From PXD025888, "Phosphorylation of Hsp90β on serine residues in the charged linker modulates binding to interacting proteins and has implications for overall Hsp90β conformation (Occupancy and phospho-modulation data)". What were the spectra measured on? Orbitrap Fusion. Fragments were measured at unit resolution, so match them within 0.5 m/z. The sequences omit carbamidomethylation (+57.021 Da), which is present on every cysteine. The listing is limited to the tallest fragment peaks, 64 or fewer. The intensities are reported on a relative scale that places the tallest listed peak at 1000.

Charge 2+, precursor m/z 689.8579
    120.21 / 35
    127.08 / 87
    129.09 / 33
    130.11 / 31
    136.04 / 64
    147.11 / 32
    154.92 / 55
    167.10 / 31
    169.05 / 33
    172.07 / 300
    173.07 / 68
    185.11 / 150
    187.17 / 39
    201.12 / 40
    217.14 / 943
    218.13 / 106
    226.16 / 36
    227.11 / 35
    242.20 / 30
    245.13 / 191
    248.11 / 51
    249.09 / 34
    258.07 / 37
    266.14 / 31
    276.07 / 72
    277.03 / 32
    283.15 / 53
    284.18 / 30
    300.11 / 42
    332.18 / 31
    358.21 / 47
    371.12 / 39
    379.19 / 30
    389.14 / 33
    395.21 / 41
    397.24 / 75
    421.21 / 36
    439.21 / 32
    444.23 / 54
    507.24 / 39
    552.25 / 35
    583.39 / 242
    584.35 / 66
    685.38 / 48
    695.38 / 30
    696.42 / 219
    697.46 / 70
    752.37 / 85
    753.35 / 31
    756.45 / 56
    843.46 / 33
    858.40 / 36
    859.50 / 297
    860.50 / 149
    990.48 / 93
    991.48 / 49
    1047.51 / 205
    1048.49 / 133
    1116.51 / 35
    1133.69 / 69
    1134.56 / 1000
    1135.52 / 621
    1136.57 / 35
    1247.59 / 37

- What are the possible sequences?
  MISGMYLGEIVR(+10) (prob. 99%)

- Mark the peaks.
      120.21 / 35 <none>
    127.08 / 87 <none>
    129.09 / 33 <none>
    130.11 / 31 <none>
    136.04 / 64 <imm. Y>
    147.11 / 32 <none>
    154.92 / 55 <none>
    167.10 / 31 <y1-H2O>
    169.05 / 33 <none>
    172.07 / 300 <none>
    173.07 / 68 <none>
    185.11 / 150 <y1>
    187.17 / 39 <none>
    201.12 / 40 <none>
    217.14 / 943 <a2>
    218.13 / 106 <none>
    226.16 / 36 <none>
    227.11 / 35 <none>
    242.20 / 30 <none>
    245.13 / 191 <b2>
    248.11 / 51 <none>
    249.09 / 34 <none>
    258.07 / 37 <none>
    266.14 / 31 <y2-H2O>
    276.07 / 72 <none>
    277.03 / 32 <none>
    283.15 / 53 <none>
    284.18 / 30 <y2>
    300.11 / 42 <none>
    332.18 / 31 <b3>
    358.21 / 47 <none>
    371.12 / 39 <b4-H2O>
    379.19 / 30 <y3-H2O>
    389.14 / 33 <b4>
    395.21 / 41 <none>
    397.24 / 75 <y3>
    421.21 / 36 <none>
    439.21 / 32 <none>
    444.23 / 54 <none>
    507.24 / 39 <none>
    552.25 / 35 <none>
    583.39 / 242 <y5>
    584.35 / 66 <y5 M+1>
    685.38 / 48 <none>
    695.38 / 30 <none>
    696.42 / 219 <y6>
    697.46 / 70 <y6 M+1>
    752.37 / 85 <none>
    753.35 / 31 <none>
    756.45 / 56 <none>
    843.46 / 33 <none>
    858.40 / 36 <none>
    859.50 / 297 <y7>
    860.50 / 149 <y7 M+1>
    990.48 / 93 <y8>
    991.48 / 49 <y8 M+1>
    1047.51 / 205 <y9>
    1048.49 / 133 <y9 M+1>
    1116.51 / 35 <y10-H2O>
    1133.69 / 69 <none>
    1134.56 / 1000 <y10>
    1135.52 / 621 <y10 M+1>
    1136.57 / 35 <none>
    1247.59 / 37 <y11>

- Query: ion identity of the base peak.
  m/z 1134.56 is assigned as y10, that is, the last 10 residues (SGMYLGEIVR), charge 1+.

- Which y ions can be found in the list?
  y1, y2, y3, y5, y6, y7, y8, y9, y10 and y11.

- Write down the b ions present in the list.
  b2, b3 and b4.